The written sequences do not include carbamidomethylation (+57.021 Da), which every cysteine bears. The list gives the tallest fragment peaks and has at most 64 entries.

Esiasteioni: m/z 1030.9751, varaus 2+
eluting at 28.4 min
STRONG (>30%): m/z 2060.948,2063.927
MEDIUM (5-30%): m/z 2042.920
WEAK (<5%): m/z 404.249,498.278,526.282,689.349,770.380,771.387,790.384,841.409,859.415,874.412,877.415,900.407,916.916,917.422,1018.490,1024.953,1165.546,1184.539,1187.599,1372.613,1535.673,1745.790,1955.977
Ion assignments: 770.380: y7; 841.409: y8 +A; 1184.539: y11 +PDM; 1372.613: y13 +TS; 1535.673: y14 +Y; 1745.790: y16 +PI; 916.916: y17^2+ +S; 526.282: b5; 689.349: b6 +Y; 790.384: b7 +T; 877.415: b8 +S; 859.415: b8-H2O; 2060.948: prec; 917.422: y17^2+ isotope
Proposed peptides:
1. LDSPIYTSPDMAPEGTPNR (0.90)
Mods: none
Molecular formula: C88H137N23O32S
Calculated mass: 2059.9521 Da
Mass error: -8.0 ppm
Explained intensity: 65%
Cleavages seen: 8 of 18
Source protein: Importin N-terminal domain-containing protein (PDIGIT_LOCUS11834, A0A9W4UM42)
Protein positions: 958-976

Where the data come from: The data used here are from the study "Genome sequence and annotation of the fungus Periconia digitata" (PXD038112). Sample from Periconia digitata. The sample: strain: Y3 (CNCM I-4278); material: mycelium. Protease: trypsin. Recorded on timsTOF Pro.